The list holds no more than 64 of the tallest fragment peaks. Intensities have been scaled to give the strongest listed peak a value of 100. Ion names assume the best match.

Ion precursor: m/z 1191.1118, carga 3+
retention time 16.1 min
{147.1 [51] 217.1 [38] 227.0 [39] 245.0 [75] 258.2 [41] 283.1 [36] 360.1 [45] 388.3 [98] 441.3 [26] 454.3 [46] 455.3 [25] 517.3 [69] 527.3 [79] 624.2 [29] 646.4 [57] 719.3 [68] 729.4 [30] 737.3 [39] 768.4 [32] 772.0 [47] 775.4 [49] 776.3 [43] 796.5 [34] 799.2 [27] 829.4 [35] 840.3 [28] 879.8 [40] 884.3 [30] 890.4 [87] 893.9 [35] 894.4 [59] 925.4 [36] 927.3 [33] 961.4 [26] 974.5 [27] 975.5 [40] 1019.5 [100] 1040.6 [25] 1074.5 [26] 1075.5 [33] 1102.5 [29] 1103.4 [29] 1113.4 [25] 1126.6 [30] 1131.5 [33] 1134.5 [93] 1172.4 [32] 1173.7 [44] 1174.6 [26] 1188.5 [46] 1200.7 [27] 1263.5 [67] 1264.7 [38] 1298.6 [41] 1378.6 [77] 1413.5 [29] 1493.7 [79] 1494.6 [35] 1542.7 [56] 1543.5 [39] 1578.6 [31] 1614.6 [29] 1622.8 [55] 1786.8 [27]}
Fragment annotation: {"y8": 1019.5, "y3": 388.3, "y9": 1134.5, "y7": 890.4, "b5": 527.3, "y12": 1493.7, "y11": 1378.6, "y4": 517.3, "y10": 1263.5, "y5": 646.4, "b14": 1542.7, "y13": 1622.8, "y1": 147.1, "y6": 775.4, "b14++": 772.0, "b12": 1298.6, "b17++": 975.5, "b14 iso1": 1543.5, "y10 iso1": 1264.7, "b9": 925.4, "b3-H2O": 283.1, "b16++": 893.9, "b15++": 829.4, "y12 iso1": 1494.6, "b8": 796.5, "b6": 624.2, "b13": 1413.5, "b16": 1786.8}
Assignment: DGKPEPGDEDEEDEDEYEDDEDEDEEEIQK, very high, 99%
PTMs: none
Formula: C142H203N33O75
Error: +1.4 ppm
Species: Nitrosopumilus maritimus

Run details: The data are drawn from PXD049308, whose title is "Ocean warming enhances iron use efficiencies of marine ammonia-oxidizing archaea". organism=Nitrosopumilus maritimus SCM1. The sample: strain: SCM1; material: whole cells; medium: trace metal clean medium with 1 mM ammonia. Proteins were proteolysed with trypsin. Instrument used: Orbitrap Fusion. MS2 resolution: low (0.5 m/z tolerance).